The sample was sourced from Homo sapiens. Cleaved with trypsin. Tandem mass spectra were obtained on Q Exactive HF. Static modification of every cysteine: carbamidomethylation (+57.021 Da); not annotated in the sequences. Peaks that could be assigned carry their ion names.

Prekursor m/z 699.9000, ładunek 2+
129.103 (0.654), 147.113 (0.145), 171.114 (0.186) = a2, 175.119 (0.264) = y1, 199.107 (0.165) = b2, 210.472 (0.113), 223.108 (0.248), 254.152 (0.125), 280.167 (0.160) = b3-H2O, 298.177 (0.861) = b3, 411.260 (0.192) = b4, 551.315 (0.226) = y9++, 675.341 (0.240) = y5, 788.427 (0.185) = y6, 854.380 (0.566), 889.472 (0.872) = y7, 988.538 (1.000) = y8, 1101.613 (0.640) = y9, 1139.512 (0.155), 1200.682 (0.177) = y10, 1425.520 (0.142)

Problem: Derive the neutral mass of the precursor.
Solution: Computed: 1397.785 Da. Method: (m/z − 1.00728) × 2.

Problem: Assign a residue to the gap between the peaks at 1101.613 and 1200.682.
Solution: Spacing 99.069 -> valine (V), residue mass 99.068.

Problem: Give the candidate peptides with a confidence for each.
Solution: TPVIVTLKENER - 99%

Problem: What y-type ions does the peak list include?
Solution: y1, y5, y6, y7, y8, y9 and y10.

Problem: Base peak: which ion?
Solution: Ion: y8. m/z: 988.538. Corresponds to the last 8 residues (VTLKENER), charge 1+.